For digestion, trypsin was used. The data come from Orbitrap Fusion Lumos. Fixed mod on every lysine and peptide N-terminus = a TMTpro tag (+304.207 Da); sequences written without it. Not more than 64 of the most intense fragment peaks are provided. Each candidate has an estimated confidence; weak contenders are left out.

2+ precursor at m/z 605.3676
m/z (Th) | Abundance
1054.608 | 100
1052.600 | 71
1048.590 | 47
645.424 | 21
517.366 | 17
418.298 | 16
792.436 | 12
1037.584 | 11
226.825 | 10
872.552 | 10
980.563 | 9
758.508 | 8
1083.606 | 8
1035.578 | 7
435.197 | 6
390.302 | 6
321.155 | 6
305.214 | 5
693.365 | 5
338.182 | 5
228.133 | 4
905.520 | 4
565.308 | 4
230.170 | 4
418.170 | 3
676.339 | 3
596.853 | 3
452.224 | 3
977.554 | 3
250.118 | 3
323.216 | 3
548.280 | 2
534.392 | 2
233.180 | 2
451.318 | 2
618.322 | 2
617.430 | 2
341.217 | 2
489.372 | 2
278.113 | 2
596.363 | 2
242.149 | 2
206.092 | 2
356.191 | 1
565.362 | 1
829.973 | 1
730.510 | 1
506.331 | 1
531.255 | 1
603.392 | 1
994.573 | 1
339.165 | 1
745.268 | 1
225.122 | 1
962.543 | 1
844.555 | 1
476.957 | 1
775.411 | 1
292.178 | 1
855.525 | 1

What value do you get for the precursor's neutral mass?
The m/z less the proton mass (1.00728), all multiplied by 2, is 1208.721 Da.

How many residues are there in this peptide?
The peptide is 7 residues long.

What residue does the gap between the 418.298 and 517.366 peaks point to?
Peak-to-peak difference 99.068; matches valine (V), residue mass 99.068.

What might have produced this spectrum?
LVQLNYR [0.99]

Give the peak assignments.
305.214 → intact tag
321.155 → y2-NH3
338.182 → y2
341.217 → int VQL
356.191 → int QLN
390.302 → a1
418.298 → b1
435.197 → y3-NH3
452.224 → y3
489.372 → a2
517.366 → b2
548.280 → y4-NH3
565.308 → y4
596.363 → precursor-H2O++
596.853 → precursor-NH3++
617.430 → a3
645.424 → b3
676.339 → y5-NH3
693.365 → y5
730.510 → a4
758.508 → b4
775.411 → y6-NH3
792.436 → y6
844.555 → a5
855.525 → b5-NH3
872.552 → b5

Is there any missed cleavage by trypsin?
The peptide contains none.